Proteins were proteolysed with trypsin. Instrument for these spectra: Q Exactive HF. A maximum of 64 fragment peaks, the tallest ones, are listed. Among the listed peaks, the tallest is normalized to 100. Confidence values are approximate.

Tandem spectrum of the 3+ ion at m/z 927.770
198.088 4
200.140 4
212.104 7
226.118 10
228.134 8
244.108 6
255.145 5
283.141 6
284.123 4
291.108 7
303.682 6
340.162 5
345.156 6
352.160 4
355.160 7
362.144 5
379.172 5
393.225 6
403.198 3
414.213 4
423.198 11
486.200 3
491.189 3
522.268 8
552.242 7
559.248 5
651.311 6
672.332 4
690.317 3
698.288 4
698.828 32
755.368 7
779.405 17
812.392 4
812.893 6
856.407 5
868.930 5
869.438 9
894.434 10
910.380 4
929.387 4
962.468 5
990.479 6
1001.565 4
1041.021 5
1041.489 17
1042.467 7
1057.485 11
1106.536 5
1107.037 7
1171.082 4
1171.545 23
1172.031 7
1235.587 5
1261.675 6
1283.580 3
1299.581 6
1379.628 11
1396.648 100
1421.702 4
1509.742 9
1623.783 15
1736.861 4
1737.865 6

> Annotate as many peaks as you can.
b3-H2O = 198.088, int(LN-CO) = 200.140, int(GPG) = 212.104, int(PQ) = 226.118, int(LN) = 228.134, int(GW) = 244.108, int(GPGA) = 283.141, int(PQN) = 340.162, int(TGW) = 345.156, b5-H2O = 352.160, int(PGAE) = 355.160, y3 = 393.225, int(WLN) = 414.213, b6-H2O = 423.198, int(PGAEM) = 486.200, y4 = 522.268, b7-H2O = 552.242, y5 = 651.311, y11-NH3²⁺ = 690.317, y11²⁺ = 698.828, y12²⁺ = 755.368, y6 = 779.405, y13²⁺ = 812.392, y13²⁺+i = 812.893, y14²⁺ = 868.930, y14²⁺+i = 869.438, y7 = 894.434, y16²⁺ = 990.479, y17²⁺ = 1041.021, y8 = 1057.485, y18²⁺ = 1106.536, y18²⁺+i = 1107.037, y9 = 1171.545, y22²⁺ = 1283.580, y10 = 1299.581, y11-NH3 = 1379.628, y11 = 1396.648, y12 = 1509.742, y13 = 1623.783, y14 = 1736.861, y14+i = 1737.865

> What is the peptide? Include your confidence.
- GTGPGAEMTGWLNLPQNYDKEEFAR 0.99

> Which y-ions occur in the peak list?
y3, y4, y5, y6, y7, y8, y9, y10, y11, y12, y13, y14, y16, y17, y18 and y22.

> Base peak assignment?
The identity of the m/z 1396.648 peak is y11: the last 11 residues (PQNYDKEEFAR), charge 1+.

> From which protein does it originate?
Glucose-6-phosphate isomerase (pgi, Q9X670), residues 38 to 62.

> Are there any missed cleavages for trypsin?
1: after K20.